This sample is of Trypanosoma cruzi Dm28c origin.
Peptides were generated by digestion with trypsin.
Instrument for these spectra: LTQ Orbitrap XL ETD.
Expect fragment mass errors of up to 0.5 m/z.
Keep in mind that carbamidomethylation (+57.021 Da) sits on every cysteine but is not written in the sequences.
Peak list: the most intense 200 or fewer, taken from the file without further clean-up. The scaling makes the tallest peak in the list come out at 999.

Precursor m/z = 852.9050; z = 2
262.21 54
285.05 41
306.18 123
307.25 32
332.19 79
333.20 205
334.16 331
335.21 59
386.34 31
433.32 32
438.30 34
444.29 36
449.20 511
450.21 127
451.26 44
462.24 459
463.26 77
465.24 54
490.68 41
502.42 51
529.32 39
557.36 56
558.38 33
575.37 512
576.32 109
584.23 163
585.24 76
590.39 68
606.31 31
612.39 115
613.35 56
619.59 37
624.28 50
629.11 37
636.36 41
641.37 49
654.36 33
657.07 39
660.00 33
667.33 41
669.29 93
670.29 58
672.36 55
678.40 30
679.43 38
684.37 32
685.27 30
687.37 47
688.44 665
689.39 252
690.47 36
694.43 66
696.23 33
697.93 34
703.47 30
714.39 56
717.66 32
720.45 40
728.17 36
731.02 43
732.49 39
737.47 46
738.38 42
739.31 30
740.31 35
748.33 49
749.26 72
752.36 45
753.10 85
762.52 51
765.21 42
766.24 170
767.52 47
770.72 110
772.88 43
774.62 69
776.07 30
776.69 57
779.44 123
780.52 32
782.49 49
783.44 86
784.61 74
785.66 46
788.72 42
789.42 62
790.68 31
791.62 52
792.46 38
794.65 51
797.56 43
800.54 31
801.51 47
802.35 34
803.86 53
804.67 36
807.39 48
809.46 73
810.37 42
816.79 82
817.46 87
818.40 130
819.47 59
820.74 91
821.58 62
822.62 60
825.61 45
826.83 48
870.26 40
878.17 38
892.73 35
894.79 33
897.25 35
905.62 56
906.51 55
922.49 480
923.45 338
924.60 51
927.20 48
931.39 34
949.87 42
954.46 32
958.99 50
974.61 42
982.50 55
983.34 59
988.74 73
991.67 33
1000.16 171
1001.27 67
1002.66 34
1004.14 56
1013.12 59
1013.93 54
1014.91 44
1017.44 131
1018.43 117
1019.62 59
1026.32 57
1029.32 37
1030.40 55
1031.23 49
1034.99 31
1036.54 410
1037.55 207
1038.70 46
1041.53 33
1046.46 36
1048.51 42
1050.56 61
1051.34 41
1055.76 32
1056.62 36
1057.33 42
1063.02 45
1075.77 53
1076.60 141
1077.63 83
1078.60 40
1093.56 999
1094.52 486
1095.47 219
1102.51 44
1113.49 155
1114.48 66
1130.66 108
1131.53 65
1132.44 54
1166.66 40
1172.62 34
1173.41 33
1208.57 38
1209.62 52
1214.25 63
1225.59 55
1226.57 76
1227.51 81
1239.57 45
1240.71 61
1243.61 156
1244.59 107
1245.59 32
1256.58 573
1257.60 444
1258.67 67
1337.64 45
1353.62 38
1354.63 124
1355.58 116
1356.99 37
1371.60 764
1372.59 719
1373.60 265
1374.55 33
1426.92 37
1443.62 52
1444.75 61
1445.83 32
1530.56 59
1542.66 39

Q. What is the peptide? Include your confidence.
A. FWDYGNSFLLEASR
Reliability: 0.99

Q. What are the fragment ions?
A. y10 = 1093.56; y12 = 1371.60; y6 = 688.44; y11 = 1256.58; y5 = 575.37; b3 = 449.20; y10 isotope = 1094.52; y8 = 922.49; y4 = 462.24; y11 isotope = 1257.60; y9 = 1036.54; y8 isotope = 923.45; b2 = 334.16; y6 isotope = 689.39; y9 isotope = 1037.55; y3 = 333.20; b6-NH3 = 766.24; a4 = 584.23; b10 = 1243.61; b9-NH3 = 1113.49; y10-NH3 = 1076.60; b8 = 1017.44; y7-NH3 = 818.40; b3 isotope = 450.21; b11-H2O or y12-NH3 = 1354.63; y13++ = 779.44; a2 = 306.18; b4 = 612.39; y5 isotope = 576.32; b10 isotope = 1244.59; b5 = 669.29; y7-H2O = 817.46; b6 = 783.44; y10-NH3 isotope = 1077.63; y4 isotope = 463.26; b10-NH3 = 1226.57; b9-NH3 isotope = 1114.48; y7-NH3 isotope = 819.47; b4 isotope = 613.35; b10-H2O = 1225.59; y2 = 262.21; b12 = 1443.62; y11-NH3 = 1239.57; b7 = 870.26; y12-H2O = 1353.62

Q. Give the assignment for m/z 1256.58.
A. The peak at m/z 1256.58 is y11: the last 11 residues (YGNSFLLEASR), charge 1+.

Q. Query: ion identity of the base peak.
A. The signal at m/z 1093.56 corresponds to y10, namely the last 10 residues (GNSFLLEASR), charge 1+.